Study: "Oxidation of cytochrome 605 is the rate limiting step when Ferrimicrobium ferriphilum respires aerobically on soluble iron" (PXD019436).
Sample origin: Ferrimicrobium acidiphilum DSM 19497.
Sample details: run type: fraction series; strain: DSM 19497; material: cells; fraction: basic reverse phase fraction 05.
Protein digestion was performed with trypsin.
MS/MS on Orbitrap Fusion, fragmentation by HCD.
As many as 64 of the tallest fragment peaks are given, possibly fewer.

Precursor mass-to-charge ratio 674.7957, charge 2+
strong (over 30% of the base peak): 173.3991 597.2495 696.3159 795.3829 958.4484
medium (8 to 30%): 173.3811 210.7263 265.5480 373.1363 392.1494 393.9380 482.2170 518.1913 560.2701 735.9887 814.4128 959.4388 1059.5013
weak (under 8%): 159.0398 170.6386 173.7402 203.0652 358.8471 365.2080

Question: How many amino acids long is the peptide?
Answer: 11 residues in total.

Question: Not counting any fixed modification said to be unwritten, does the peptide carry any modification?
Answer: Yes, it carries deamidation on N8 and carbamidomethylation on C9.

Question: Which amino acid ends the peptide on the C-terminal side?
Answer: R, that is, arginine.

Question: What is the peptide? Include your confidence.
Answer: SDSTYVVN[Deamidated]C[Carbamidomethyl]FR
Confidence: 0.99

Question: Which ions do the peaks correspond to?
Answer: y3 = 482.2170; y4 = 597.2495; y5 = 696.3159; y6 = 795.3829; y7 = 958.4484; y8 = 1059.5013; b2 = 203.0652; b4-H2O = 373.1363

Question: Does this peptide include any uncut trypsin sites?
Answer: No missed sites.

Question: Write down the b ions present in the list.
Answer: b2.